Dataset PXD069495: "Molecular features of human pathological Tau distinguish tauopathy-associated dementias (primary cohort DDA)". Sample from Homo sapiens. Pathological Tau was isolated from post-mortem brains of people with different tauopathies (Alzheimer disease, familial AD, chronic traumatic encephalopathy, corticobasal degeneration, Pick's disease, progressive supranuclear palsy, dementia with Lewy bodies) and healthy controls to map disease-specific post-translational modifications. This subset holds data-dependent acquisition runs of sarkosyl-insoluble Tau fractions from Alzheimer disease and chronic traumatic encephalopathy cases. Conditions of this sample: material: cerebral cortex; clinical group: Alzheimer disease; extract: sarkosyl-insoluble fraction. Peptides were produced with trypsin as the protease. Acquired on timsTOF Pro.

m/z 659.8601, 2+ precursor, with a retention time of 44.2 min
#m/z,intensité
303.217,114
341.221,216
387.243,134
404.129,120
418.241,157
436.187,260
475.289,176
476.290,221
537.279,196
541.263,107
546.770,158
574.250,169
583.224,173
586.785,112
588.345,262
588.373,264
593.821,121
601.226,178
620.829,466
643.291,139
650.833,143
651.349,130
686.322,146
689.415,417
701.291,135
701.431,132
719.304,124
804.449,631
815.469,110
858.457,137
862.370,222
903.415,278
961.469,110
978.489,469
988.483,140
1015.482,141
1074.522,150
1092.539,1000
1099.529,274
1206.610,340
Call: ILNC[+71.0371]DTITQVK
Match probability: 99%
Other possibilities: none in contention
PTMs: propionamide on C4
Precursor error: +7.1 ppm
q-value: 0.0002
Stretches of unproven order: T8-K11
Fragment ions: {"b_3": 341.22, "y_4": 475.29, "y_9++": 546.77, "y_5": 588.37, "precursor-NH3++": 651.35, "y_6": 689.42, "y_7": 804.45, "y_8-NH3": 961.47, "y_8": 978.49, "y_9-H2O": 1074.52, "y_9": 1092.54}